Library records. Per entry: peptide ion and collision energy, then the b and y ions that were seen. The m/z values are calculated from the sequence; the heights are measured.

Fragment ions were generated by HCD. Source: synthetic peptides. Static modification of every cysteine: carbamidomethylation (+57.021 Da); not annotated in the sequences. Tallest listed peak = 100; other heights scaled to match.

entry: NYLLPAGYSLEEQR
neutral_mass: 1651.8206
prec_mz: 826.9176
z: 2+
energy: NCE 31
mz: [175.119,278.114,303.178,391.198,432.220,504.282,561.263,575.280,631.822,674.347,761.379,924.442,981.464,1052.501,1149.553,1262.638,1375.722]
rel: [1.7,29.1,3.9,57.4,2.1,2.6,1.1,8.7,2.1,1.2,4.2,2.4,6.4,5.0,100.0,13.1,5.3]
assignment: ["y1","b2","y2","b3","y3","b4","y4","y10++","y11++","y5","y6","y7","y8","y9","y10","y11","y12"]

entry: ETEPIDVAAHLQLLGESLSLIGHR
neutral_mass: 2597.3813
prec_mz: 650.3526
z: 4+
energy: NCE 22
mz: [175.119,231.098,360.140,369.199,482.283,558.321,582.000,591.336,605.679,638.702,677.044,714.739,747.090,790.104]
rel: [1.5,5.0,6.6,2.4,3.2,1.5,5.9,3.1,35.0,11.3,48.3,10.3,100.0,10.8]
assignment: ["y1","b2","b3","y3","y4","y15+++","y16+++","y11++","y17+++","y18+++","y19+++","y20+++","y21+++","y22+++"]

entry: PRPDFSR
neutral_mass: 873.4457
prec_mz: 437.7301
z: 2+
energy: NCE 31
mz: [175.119,233.624,254.161,262.151,307.158,311.153,350.674,389.204,409.219,466.241,524.246,613.309,621.299,700.341]
rel: [30.3,2.1,53.4,5.8,1.2,5.3,1.6,11.4,75.8,49.5,4.4,10.9,100.0,8.7]
assignment: ["y1","b4++","b2","y2","b5++","y5++","b6++","y6++","y3","b4","y4","b5","y5","b6"]

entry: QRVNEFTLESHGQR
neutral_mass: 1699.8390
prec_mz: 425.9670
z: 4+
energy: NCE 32
mz: [175.119,249.133,285.167,292.649,303.178,357.170,360.199,384.235,413.712,464.236,497.258,498.278,537.770,584.290,627.321,713.333,774.389,826.417,927.464]
rel: [42.7,31.2,18.7,33.4,6.3,27.8,57.8,15.2,45.9,51.2,35.2,38.5,16.5,88.5,70.9,100.0,4.9,23.1,6.6]
assignment: ["y1","y4++","b2","y5++","y2","y6++","y3","b3","y7++","y8++","y4","b4","y9++","y5","b5","y6","b6","y7","y8"]

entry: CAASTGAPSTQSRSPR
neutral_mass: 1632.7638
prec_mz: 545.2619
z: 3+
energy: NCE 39
mz: [175.119,232.075,303.112,416.225,508.268,572.297,622.821,666.337,681.807,701.855,737.374]
rel: [64.2,86.9,32.4,18.5,68.7,36.4,46.0,69.8,16.9,100.0,25.4]
assignment: ["y1","b2","b3","y7++","y9++","y11++","y12++","y13++","b14++","y14++","y15++"]